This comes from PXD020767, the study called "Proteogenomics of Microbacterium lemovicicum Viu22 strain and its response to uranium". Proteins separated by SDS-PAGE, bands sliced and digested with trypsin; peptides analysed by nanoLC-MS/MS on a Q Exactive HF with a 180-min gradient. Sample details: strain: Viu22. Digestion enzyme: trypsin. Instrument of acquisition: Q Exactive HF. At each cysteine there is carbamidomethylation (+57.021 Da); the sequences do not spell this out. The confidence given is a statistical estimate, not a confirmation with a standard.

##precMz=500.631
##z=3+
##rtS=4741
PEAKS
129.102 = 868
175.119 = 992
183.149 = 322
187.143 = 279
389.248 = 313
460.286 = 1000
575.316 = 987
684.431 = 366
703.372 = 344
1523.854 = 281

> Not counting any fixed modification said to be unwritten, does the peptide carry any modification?
Nope.

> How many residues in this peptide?
13 residues in total.

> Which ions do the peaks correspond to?
175.119 is y1; 389.248 is y3; 460.286 is y4; 575.316 is y5; 703.372 is y6; 684.431 is b6; 187.143 is a2

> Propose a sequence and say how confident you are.
TLKLEVLQDALTR, very high

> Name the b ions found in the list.
b6.

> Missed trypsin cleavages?
Count: 1. Location: after K3.